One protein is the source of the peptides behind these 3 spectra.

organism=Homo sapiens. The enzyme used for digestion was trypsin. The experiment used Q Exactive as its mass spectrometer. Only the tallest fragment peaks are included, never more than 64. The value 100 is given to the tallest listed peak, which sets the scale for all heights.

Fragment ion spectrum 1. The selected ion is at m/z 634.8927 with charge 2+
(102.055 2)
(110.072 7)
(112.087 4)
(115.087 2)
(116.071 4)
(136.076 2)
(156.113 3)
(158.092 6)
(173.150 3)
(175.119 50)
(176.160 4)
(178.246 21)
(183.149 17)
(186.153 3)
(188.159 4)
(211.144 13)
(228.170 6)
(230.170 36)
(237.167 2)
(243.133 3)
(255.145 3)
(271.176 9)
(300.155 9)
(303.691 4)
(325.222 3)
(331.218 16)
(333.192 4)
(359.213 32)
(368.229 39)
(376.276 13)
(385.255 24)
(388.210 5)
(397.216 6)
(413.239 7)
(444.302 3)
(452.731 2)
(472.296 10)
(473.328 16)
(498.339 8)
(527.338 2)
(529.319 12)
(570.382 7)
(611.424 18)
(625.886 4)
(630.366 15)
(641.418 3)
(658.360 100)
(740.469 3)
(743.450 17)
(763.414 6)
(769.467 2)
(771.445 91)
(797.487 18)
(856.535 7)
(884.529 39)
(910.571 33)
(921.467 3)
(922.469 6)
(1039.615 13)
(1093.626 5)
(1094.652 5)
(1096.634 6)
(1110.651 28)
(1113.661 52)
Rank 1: [TMT6plex]-ELGELIPLR (0.99)
Peak assignments:
175.12  y1
385.26  y3
498.34  y4
611.42  y5
740.47  y6
797.49  y7
910.57  y8
359.21  b1
472.30  b2
529.32  b3
658.36  b4
771.45  b5
884.53  b6
158.09  y1-NH3
271.18  y2-NH3
368.23  y3-NH3
331.22  a1
444.30  a2
630.37  a4
743.45  a5
856.54  a6
625.89  parent-H2O^2+
183.15  int. IP-CO
211.14  int. IP
243.13  int. EL
300.16  int. LGE
413.24  int. LGEL
102.06  imm E
112.09  imm R-NH3
230.17  intact tag

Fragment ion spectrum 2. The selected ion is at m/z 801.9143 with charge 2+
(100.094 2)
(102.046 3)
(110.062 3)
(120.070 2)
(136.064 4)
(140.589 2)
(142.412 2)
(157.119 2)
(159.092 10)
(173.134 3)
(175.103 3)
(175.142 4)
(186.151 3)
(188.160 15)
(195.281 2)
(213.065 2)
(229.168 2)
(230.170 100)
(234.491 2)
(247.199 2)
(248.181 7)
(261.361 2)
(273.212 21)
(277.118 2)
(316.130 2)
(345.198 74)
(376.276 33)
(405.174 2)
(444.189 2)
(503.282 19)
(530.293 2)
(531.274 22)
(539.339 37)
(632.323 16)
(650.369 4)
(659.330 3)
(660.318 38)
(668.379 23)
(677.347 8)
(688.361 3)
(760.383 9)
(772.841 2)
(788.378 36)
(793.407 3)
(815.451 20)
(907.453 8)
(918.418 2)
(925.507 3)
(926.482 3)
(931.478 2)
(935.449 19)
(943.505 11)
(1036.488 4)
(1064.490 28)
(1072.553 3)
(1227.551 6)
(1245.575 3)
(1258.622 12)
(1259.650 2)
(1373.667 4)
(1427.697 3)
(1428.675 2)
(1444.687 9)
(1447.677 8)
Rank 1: [TMT6plex]-DWEQFEYK[TMT6plex] (0.99)
Peak assignments:
376.28  y1
539.34  y2
668.38  y3
815.45  y4
943.51  y5
1072.55  y6
1258.62  y7
345.20  b1
531.27  b2
660.32  b3
788.38  b4
935.45  b5
1064.49  b6
1227.55  b7
650.37  y3-H2O
926.48  y5-NH3
918.42  b5-NH3
503.28  a2
632.32  a3
760.38  a4
907.45  a5
1036.49  a6
793.41  parent-NH3^2+
277.12  int. FE
316.13  int. WE
405.17  int. EQF
444.19  int. WEQ
159.09  imm W
230.17  intact tag

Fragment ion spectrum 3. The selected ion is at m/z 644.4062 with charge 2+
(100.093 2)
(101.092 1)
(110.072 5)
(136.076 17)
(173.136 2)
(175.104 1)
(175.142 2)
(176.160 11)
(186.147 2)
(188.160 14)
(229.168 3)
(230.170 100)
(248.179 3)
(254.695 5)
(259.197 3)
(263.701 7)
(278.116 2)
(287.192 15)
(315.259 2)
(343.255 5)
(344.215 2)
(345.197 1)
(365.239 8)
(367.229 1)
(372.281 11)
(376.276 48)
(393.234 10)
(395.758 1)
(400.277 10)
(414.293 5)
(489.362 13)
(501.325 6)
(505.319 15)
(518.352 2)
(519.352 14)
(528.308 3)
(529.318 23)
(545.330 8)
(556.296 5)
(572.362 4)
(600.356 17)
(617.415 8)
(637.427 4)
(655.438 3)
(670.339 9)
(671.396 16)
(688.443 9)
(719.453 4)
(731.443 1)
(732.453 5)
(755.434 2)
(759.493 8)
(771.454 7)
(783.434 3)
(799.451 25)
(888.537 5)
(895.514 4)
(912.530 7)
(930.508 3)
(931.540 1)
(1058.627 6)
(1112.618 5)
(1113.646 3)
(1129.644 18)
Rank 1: [TMT6plex]-GLEAAQIK[TMT6plex] (0.99)
Peak assignments:
376.28  y1
489.36  y2
617.42  y3
759.49  y5
888.54  y6
287.19  b1
400.28  b2
529.32  b3
600.36  b4
671.40  b5
799.45  b6
912.53  b7
895.51  b7-NH3
259.20  a1
372.28  a2
501.33  a3
572.36  a4
771.45  a6
230.17  intact tag

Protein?
Nuclear mitotic apparatus protein 1 (NUMA1, Q14980).